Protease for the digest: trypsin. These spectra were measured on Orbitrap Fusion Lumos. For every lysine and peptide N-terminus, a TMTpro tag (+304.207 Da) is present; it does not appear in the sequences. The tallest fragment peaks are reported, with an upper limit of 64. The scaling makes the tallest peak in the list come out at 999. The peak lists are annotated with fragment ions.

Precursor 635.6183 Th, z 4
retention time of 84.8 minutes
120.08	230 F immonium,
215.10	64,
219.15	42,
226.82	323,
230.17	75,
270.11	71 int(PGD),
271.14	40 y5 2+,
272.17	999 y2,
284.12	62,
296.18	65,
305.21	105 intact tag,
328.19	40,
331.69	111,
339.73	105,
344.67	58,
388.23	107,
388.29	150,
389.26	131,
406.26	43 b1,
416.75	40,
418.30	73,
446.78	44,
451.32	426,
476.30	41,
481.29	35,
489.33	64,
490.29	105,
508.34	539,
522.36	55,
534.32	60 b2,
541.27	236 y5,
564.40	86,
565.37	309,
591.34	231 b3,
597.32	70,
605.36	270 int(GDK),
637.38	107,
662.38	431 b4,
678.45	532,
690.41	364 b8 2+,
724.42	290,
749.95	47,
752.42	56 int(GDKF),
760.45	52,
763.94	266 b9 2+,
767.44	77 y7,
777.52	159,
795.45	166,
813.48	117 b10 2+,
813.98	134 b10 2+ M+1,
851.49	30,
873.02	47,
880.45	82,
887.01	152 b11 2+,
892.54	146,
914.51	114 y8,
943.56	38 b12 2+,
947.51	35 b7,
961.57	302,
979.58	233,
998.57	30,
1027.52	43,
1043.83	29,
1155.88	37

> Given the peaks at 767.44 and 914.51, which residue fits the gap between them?
Between the peaks lies a gap of 147.07, matching phenylalanine (F), for which the residue mass is 147.07.

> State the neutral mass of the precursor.
In daltons, 2538.444, from (m/z − 1.00728) × 4.

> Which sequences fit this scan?
1. TQGALGDKFVFIIPGDPR (confidence 99%)

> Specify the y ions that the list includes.
y2, y5, y7 and y8.

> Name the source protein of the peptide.
ABC transporter substrate binding protein (Bd3413, Q6MHX1), residues 104 to 121.

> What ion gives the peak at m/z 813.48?
The peak at m/z 813.48 belongs to b10 2+, i.e. the first 10 residues (TQGALGDKFV), charge 2+.

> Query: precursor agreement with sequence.
Calculated m/z 635.6187 implies an error of -0.6 ppm.